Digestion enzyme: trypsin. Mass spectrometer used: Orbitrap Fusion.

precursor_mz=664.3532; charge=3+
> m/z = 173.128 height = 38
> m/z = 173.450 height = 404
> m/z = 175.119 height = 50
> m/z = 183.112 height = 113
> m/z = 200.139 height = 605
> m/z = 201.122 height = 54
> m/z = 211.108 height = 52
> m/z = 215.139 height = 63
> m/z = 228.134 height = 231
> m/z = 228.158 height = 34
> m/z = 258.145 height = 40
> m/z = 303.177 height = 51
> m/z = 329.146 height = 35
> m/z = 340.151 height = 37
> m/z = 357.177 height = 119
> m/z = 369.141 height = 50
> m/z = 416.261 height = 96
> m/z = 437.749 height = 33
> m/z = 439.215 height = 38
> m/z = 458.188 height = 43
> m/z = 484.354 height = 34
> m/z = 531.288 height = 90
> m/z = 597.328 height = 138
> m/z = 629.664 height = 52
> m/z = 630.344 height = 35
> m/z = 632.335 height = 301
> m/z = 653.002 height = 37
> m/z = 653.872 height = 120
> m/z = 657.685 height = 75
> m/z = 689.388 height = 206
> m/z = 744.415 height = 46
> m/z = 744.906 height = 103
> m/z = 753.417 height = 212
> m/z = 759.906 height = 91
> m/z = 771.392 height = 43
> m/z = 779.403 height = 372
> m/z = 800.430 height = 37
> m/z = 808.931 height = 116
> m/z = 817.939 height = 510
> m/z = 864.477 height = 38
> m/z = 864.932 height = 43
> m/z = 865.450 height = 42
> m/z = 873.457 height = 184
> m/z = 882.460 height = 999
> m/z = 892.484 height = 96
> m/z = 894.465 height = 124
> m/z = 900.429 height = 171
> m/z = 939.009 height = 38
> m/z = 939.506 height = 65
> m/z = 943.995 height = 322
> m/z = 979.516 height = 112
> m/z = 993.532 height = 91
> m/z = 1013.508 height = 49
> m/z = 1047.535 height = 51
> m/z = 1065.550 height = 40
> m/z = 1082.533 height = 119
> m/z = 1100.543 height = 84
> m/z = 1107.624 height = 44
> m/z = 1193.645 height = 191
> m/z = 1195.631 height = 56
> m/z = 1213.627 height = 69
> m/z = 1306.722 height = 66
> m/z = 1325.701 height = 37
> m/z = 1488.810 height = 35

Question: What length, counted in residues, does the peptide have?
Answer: 17 amino acid residues.

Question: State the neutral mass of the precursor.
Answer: Take the m/z, subtract 1.00728, multiply what remains by 3, and you get 1990.038 Da.

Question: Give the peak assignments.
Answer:
  439.215 y3 +YEK
  894.465 y7
  993.532 y8 +V
  1193.645 y10 +SL
  597.328 y10^2
  1306.722 y11 +I
  653.872 y11^2
  689.388 y12^2 +A
  753.417 y13^2 +Q
  817.939 y14^2 +E
  882.460 y15^2 +E
  939.009 y16^2 +L
  228.134 b2 +NL
  357.177 b3 +E
  258.145 y2-H2O
  1488.810 y13-NH3
  744.415 y13-H2O^2
  744.906 y13-NH3^2
  808.931 y14-H2O^2
  873.457 y15-H2O^2
  211.108 b2-NH3
  340.151 b3-NH3
  200.139 a2
  173.128 int. IS-CO
  183.112 int. IS-H2O
  201.122 int. IS
  329.146 int. EQA
  458.188 int. EEQA
  939.506 y16^2 isotope

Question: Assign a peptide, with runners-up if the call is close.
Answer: NLEEQAISLVGRELYEK
P(correct): 0.99
Further peaks fit a co-eluting peptide: KVEEGLDELSLFTDLGAR, 3+, precursor 664.68. Ions: y1 175.119, y3 303.177, y4 416.261, y5 531.288, y6 632.335, y7 779.403, y8 892.484, b8 900.429, y9 979.516, b9 1013.508, b10 1100.543, b11 1213.627